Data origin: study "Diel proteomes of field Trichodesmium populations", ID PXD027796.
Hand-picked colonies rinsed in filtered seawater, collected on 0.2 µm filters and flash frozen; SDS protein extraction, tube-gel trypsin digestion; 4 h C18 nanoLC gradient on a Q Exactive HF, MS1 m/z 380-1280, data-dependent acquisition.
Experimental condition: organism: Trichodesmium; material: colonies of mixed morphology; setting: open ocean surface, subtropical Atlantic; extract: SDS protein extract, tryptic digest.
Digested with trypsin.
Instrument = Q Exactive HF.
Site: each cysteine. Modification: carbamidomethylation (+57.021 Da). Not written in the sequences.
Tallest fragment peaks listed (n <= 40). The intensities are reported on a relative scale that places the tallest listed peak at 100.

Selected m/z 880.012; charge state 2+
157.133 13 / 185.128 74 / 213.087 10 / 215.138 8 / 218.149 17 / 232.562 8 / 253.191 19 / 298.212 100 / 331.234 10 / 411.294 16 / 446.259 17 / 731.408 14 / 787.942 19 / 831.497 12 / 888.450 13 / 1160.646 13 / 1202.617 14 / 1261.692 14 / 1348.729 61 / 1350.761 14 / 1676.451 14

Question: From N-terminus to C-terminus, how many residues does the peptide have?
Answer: A total of 17 residues.

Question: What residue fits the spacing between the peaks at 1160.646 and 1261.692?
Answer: The two peaks differ by 101.046; this matches threonine (T), residue mass 101.048.

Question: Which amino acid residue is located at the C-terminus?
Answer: Lysine (K).

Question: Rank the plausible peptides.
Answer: LALLSTSDKTGLIDLAK - firm

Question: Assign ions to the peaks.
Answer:
y2 218.15
y3 331.23
y4 446.26
y11 1160.65
y12 1261.69
y13 1348.73
y14^2 731.41
y15^2 787.94
b2 185.13
b3 298.21
b4 411.29
a2 157.13

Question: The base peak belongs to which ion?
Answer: That peak, m/z 298.212, is b3: the first 3 residues (LAL), charge 1+.